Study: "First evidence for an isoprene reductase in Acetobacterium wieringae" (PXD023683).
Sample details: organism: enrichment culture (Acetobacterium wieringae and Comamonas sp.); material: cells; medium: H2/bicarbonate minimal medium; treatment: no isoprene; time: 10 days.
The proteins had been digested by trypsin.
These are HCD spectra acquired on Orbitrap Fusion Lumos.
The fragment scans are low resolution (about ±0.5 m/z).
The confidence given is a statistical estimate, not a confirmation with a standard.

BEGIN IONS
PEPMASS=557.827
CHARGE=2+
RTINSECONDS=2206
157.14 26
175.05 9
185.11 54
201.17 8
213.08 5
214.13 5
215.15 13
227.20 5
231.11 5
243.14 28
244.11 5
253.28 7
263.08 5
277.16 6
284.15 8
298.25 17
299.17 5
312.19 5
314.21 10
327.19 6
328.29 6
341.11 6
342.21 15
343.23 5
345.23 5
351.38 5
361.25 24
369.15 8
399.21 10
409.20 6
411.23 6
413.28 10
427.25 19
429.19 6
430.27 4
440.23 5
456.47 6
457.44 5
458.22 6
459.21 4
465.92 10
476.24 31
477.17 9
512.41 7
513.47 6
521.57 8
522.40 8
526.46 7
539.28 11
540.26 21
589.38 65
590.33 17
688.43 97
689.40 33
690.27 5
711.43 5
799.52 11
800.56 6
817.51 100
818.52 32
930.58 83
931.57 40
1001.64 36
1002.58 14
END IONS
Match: LALEVLDSVR (very strong)
Mods: none
Elemental formula: C49H87N13O16
Intensity explained: 72%
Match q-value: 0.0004
Fragment assignments: y1+ 175.05, y3+ 361.25, y4+ 476.24, y5+ 589.38, y6+ 688.43, y7+ 817.51, y8+ 930.58, y8++ 465.92, y9+ 1001.64, b2+ 185.11, b3+ 298.25, b4+ 427.25, b5+ 526.46, y4-H2O+ 458.22, y7-H2O+ 799.52, a4+ 399.21, a2+ or y1-H2O+ 157.14, y4+ M+1 477.17, y5+ M+1 590.33, y6+ M+1 689.40, y7-H2O+ M+1 800.56, y7+ M+1 818.52, y8+ M+1 931.57, y9+ M+1 1002.58